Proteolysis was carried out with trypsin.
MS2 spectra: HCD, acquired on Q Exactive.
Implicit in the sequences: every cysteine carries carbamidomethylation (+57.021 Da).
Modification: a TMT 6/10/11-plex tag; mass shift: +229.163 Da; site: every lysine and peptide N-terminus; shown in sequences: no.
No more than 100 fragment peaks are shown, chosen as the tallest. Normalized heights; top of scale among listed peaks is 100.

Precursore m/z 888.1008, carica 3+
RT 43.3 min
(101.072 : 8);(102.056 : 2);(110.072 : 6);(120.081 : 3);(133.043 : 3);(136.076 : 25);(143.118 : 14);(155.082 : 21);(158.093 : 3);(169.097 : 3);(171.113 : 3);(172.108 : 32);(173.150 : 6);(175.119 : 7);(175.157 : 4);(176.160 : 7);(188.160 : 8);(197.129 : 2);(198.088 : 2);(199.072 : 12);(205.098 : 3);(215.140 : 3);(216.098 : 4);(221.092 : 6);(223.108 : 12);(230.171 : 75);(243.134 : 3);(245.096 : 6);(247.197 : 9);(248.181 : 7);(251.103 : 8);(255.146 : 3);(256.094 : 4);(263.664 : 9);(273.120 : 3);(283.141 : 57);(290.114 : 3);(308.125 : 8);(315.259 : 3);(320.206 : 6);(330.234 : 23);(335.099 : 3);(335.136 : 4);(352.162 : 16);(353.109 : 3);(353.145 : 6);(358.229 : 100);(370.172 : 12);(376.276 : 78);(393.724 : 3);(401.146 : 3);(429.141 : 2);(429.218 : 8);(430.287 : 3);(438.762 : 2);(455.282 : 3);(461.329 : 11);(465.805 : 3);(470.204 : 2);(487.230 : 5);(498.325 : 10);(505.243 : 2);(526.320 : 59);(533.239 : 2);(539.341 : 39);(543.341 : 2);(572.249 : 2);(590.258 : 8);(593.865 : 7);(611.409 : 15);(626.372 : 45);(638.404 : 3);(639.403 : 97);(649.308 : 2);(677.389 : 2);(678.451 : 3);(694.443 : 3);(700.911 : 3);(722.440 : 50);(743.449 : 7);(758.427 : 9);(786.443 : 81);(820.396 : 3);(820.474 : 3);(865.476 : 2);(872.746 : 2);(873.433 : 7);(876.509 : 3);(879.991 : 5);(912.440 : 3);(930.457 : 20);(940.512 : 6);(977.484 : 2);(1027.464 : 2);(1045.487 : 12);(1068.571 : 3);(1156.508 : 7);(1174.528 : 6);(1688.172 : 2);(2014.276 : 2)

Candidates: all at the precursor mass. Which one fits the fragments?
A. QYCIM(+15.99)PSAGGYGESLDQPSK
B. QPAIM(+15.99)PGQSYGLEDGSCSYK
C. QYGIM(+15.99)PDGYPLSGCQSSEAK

Option B. How many b and y ions match? 2 for A, 14 for B and 2 for C.

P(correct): 99%
Labelled peaks:
* 101.07 = Q immonium
* 102.06 = E immonium
* 133.04 = C(cam) immonium
* 136.08 = Y immonium
* 143.12 = internal GL-CO
* 155.08 = internal PG
* 169.10 = internal PA
* 171.11 = internal GL
* 198.09 = internal QS-H2O
* 215.14 = internal LE-CO
* 216.10 = internal QS
* 221.09 = internal YG
* 223.11 = internal SY-CO
* 230.17 = whole tag
* 243.13 = internal LE
* 245.10 = internal M(+15.99)P
* 251.10 = internal SY
* 273.12 = internal GQS
* 283.14 = internal PGQ
* 290.11 = internal SYG-H2O
* 308.13 = internal SYG
* 330.23 = a1
* 358.23 = b1
* 370.17 = internal PGQS
* 376.28 = y1
* 429.22 = internal PAIM(+15.99)
* 455.28 = b2
* 498.33 = a3
* 526.32 = b3
* 533.24 = internal PGQSY
* 539.34 = y2
* 590.26 = internal PGQSYG
* 611.41 = a4
* 626.37 = y3
* 639.40 = b4
* 722.44 = b5-CH4SO
* 786.44 = b5
* 865.48 = b6-H2O
* 873.43 = y5
* 912.44 = y6-H2O
* 930.46 = y6
* 940.51 = b7
* 1027.46 = y7-H2O
* 1045.49 = y7
* 1068.57 = b8
* 1156.51 = y8-H2O
* 1174.53 = y8